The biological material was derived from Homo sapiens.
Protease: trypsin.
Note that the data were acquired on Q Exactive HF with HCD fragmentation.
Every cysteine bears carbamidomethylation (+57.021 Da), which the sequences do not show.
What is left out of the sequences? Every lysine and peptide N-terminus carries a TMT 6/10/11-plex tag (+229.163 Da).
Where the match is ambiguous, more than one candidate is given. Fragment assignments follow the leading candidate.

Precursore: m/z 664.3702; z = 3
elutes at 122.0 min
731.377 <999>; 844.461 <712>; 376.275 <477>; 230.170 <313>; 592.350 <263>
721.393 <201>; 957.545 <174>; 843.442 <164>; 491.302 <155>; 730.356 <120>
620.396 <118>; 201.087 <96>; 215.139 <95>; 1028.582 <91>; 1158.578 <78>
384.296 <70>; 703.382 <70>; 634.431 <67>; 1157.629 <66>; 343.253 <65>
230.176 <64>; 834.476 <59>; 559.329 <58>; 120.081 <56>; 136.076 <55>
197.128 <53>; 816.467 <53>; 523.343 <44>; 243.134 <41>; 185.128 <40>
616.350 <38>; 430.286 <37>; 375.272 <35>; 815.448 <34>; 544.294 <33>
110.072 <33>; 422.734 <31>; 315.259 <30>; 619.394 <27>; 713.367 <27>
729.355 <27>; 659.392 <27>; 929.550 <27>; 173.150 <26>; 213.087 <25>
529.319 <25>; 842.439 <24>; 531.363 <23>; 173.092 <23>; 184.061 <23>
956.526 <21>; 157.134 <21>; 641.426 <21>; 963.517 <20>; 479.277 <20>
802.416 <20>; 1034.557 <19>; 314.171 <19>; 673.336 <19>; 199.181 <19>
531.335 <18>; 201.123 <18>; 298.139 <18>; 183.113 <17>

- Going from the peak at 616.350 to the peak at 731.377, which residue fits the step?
  The difference is 115.027, which corresponds to aspartate (D), residue mass 115.027.

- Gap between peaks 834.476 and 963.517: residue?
  Gap of 129.041 observed, consistent with residue mass 129.043 for glutamate (E).

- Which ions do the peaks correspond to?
  b5 (731.377) | b6 (844.461) | y1 (376.275) | tag ion (230.170) | y3 (592.350) | y4 (721.393) | b7 (957.545) | y2 (491.302) | int AE (201.087) | int EI-CO (215.139) | b8 (1028.582) | y4-H2O (703.382) | b9 (1157.629) | b1 (343.253) | y5 (834.476) | b3 (559.329) | y5-H2O (816.467) | int EI (243.134) | int LA (185.128) | b4 (616.350) | b2 (430.286) | a1 (315.259) | b5-H2O (713.367) | a7 (929.550) | int AE-CO (173.092) | int LA-CO (157.134) | y6 (963.517) | y7 (1034.557) | int LAE (314.171) | a3 (531.335)

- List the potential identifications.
  LSEGDLLAEIETDK (prob. 99%)

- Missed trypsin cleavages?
  No, none.

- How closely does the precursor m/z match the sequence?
  Calculated m/z: 664.3698; error: +0.6 ppm.

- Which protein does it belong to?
  Dihydrolipoyllysine-residue acetyltransferase component of pyruvate dehydrogenase complex, mitochondrial (DLAT, P10515), residues 246 to 259.

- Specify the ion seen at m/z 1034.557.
  The ion observed at m/z 1034.557 is y7. It represents the last 7 residues (AEIETDK), charge 1+.